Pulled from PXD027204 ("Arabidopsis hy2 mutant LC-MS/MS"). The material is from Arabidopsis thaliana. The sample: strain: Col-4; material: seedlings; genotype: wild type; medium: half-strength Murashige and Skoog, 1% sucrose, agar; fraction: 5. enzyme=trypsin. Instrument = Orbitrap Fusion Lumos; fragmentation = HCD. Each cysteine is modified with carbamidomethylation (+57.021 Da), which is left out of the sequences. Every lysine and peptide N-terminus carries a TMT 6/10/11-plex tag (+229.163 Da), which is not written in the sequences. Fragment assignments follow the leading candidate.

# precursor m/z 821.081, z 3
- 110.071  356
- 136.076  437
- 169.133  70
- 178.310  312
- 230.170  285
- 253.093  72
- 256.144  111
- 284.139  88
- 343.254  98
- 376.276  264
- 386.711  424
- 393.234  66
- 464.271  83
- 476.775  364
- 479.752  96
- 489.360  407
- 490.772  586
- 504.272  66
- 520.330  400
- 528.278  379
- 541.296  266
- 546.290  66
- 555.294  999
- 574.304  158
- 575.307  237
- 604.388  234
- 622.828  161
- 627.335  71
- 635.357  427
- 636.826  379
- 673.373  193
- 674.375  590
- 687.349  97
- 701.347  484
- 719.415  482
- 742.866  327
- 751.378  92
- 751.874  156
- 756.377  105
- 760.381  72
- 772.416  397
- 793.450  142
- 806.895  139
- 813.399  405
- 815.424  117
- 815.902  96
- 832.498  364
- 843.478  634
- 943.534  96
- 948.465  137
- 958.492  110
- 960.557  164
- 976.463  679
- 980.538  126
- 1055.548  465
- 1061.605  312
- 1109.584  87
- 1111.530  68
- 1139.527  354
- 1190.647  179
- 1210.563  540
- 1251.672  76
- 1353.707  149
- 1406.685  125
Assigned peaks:
* 376.276 = y(1) +K
* 520.330 = y(3) +GS
* 635.357 = y(4) +D
* 772.416 = y(5) +H
* 386.711 = y(5)(2+)
* 958.492 = y(6) +W
* 479.752 = y(6)(2+)
* 1055.548 = y(7) +P
* 528.278 = y(7)(2+)
* 1251.672 = y(9) +PV
* 393.234 = b(1) +Y
* 464.271 = b(2) +A
* 627.335 = b(3) +Y
* 756.377 = b(4) +E
* 813.399 = b(5) +G
* 976.463 = b(6) +Y
* 1139.527 = b(7) +Y
* 1210.563 = b(8) +A
* 1406.685 = b(10) +PV
* 948.465 = a(6)
* 1111.530 = a(7)
* 110.071 = imm(H)
* 136.076 = imm(Y)
* 230.170 = intact tag
Peptide call: YAYEGYYAPVPWHDGSK
How sure: almost certain, 99%
Monoisotopic mass: 2460.2156 Da; Matched intensity: 41%; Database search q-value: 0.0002; Measured neutral mass: 2460.221 Da; Residues whose order the peaks leave open: P9-V10, G15-S16
Likely interfering peptide: LLSQGDHEYETQIDDLK, 3+, precursor 821.43. Ions: y(2) 489.360, y(3) 604.388, y(4) 719.415, y(5) 832.498, b(6) 843.478, y(6) 960.557, b(7) 980.538, y(7) 1061.605, b(8) 1109.584, y(8) 1190.647, y(9) 1353.707